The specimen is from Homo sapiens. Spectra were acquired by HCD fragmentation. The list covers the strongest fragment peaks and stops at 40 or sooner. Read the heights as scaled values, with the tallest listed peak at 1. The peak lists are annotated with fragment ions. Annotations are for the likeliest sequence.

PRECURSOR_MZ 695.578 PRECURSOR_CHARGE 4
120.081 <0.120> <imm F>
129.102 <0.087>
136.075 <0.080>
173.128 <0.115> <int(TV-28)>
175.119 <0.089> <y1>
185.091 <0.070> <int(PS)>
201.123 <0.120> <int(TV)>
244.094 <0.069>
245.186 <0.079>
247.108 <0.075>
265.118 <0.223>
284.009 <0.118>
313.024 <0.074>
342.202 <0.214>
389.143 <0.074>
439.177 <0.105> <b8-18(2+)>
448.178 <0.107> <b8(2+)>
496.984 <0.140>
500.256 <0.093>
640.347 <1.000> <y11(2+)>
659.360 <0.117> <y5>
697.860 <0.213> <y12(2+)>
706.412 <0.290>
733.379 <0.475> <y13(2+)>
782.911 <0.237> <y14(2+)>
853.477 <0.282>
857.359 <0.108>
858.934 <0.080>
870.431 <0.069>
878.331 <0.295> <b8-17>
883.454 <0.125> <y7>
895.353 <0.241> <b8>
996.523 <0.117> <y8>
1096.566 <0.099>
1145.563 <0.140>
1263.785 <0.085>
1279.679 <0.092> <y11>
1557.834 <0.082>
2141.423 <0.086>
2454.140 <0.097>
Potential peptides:
  QNDHDLGDMSTVADPSVISHLFSHR as its M+1 isotope 90%
PTMs: none
Theoretical neutral mass: 2777.2827 Da
Matched intensity: 57%
Bond coverage: 9 of 24
Protein: Acetyl-coenzyme A synthetase, cytoplasmic (ACSS2, Q9NR19)
Organism: Homo sapiens